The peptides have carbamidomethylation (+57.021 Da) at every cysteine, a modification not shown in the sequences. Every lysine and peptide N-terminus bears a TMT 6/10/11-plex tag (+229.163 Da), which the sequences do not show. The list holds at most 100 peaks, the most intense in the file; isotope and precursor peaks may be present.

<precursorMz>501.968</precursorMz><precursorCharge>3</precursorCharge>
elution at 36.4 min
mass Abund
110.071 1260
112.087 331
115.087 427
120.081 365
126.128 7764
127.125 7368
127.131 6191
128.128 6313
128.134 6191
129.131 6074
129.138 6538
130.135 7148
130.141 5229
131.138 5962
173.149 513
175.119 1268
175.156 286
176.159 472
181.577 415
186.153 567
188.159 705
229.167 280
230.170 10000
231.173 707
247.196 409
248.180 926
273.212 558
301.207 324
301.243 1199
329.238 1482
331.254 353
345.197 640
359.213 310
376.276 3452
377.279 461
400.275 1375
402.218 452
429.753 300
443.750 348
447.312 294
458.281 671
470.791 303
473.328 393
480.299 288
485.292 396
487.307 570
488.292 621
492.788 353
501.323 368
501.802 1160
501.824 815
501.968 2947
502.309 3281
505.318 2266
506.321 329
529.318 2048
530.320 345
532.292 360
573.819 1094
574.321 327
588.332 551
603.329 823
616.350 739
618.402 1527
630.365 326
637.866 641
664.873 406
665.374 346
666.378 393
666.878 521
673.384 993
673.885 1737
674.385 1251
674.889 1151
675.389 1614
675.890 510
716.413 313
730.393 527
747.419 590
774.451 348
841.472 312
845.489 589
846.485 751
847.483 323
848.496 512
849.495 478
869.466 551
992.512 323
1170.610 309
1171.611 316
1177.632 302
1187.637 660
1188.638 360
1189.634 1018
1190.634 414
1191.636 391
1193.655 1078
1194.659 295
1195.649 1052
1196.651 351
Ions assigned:
376.276  y1
505.318  y2
618.402  y3
488.292  y6²⁺
588.332  y8²⁺
329.238  b1
400.275  b2
529.318  b3
616.350  b4
730.393  b5
443.750  b6²⁺
487.307  y2-H2O
869.466  b6-NH3
301.243  a1
501.968  precursor³⁺
112.087  immonium R-NH3
230.170  cleaved tag
126.128  tag reporter
127.125  tag reporter
127.131  tag reporter
128.128  tag reporter
128.134  tag reporter
129.131  tag reporter
129.138  tag reporter
130.135  tag reporter
130.141  tag reporter
131.138  tag reporter
231.173  cleaved tag 13C
377.279  y1 13C
506.321  y2 13C
530.320  b3 13C
Best hit: VAESNRLEK (prob. 0.99)
PTMs: only the fixed ones | Elemental formula: C59[13C]8H116N16[15N]2O20 | Theoretical neutral mass: 1502.8822 Da | Explained intensity: 69% | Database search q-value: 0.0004 | Protein match: RIMS-binding protein 2 (Rimbp2, Q80U40) | Measured neutral mass: 1502.882 Da | Order not shown by the fragments: none

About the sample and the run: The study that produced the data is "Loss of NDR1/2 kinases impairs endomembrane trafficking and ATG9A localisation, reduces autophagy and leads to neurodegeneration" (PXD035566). Sample: Mus musculus. Conditions of this sample: strain: C57BL/6J background; material: hippocampus; time: postnatal day 20; extract: total proteome (phospho-enrichment flow-through), high-pH reversed-phase fraction; tmt mix: 5 control and 5 Ndr1/2 double knockout hippocampi; fraction: high-pH fraction 4. Protein digestion was performed with trypsin. The spectra come from Orbitrap Eclipse, and fragmentation was by HCD.